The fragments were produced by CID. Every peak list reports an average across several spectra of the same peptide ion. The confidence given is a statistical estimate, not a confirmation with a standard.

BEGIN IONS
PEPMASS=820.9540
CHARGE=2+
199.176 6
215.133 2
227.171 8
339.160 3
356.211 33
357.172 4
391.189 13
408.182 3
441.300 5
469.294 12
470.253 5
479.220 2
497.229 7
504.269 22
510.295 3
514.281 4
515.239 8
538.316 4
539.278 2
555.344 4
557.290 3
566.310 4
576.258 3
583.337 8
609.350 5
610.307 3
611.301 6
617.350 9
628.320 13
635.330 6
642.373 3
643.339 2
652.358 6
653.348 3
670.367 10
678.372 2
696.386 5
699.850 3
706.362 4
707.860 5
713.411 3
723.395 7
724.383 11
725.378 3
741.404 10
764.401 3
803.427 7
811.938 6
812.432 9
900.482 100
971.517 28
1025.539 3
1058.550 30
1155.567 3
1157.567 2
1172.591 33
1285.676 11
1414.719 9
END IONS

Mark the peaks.
199.176 a2, 215.133 internal IT, 227.171 b2, 339.160 internal ELN-H2O, 356.211 b3, 357.172 internal ELN, 391.189 y3, 441.300 a4, 469.294 b4, 470.253 internal IELN, 504.269 y4, 510.295 internal PWII, 555.344 a5, 566.310 b5-NH3, 583.337 b5, 617.350 y5, 642.373 a6, 643.339 y11++, 652.358 b6-H2O, 653.348 b6-NH3, 670.367 b6, 707.860 y12++, 713.411 a7, 723.395 b7-H2O, 724.383 b7-NH3, 725.378 b7-NH3 M+1, 741.404 b7, 764.401 y13++, 803.427 y6, 811.938 precursor-H2O++, 812.432 precursor-NH3++, 900.482 y7, 971.517 y8, 1058.550 y9, 1155.567 y10-NH3, 1172.591 y10, 1285.676 y11, 1414.719 y12

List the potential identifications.
  LIELNSAPWIITDR, probability 99%

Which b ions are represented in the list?
b2, b3, b4, b5, b6 and b7.

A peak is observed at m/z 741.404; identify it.
The ion at m/z 741.404 is b7, corresponding to the first 7 residues (LIELNSA), charge 1+.

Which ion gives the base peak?
Identity of m/z 900.482: y7 - the last 7 residues (PWIITDR), charge 1+.